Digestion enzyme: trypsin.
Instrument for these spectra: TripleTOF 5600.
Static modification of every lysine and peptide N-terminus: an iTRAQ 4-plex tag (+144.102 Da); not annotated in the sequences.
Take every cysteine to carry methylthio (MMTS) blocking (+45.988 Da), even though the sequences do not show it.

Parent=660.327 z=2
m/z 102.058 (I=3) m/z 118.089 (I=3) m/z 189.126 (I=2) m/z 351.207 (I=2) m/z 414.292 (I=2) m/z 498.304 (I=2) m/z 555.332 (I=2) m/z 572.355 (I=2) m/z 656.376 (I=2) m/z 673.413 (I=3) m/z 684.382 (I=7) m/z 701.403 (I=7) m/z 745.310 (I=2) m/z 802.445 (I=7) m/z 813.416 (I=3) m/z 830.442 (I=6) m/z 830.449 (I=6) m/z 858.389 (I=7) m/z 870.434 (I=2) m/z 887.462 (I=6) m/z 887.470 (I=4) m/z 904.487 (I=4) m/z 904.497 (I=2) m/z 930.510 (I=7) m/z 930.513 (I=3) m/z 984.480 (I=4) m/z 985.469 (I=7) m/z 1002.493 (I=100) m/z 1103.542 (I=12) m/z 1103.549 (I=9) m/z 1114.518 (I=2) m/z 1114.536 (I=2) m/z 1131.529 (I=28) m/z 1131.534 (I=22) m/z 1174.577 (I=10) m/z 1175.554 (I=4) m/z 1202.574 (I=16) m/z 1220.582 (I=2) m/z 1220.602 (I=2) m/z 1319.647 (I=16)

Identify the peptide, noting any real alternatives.
#1 IRTGEEGDEAV (0.99)

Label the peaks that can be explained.
1002.493: b8
1131.534: b9
1319.647: parent
1202.574: b10
1103.542: a9
1174.577: a10
701.403: b5
684.382: b5-17
985.469: b8-17
830.449: b6
984.480: b8-18
887.470: b7
813.416: b6-17
673.413: a5
189.126: y2
414.292: b2
870.434: b7-17
351.207: b5(2+)
572.355: b4
555.332: b4-17
1114.518: b9-17

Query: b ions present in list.
b2, b4, b5, b6, b7, b8, b9 and b10.

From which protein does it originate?
P-II family nitrogen regulator (DN052_06085, A0A2W1KL47), residues 102 to 112; it is shared, with other genes numbering 1.

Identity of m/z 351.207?
m/z 351.207 is identified as b5(2+), representing the first 5 residues (IRTGE), charge 2+.

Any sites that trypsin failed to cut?
The chain stayed uncut after R2, which makes 1.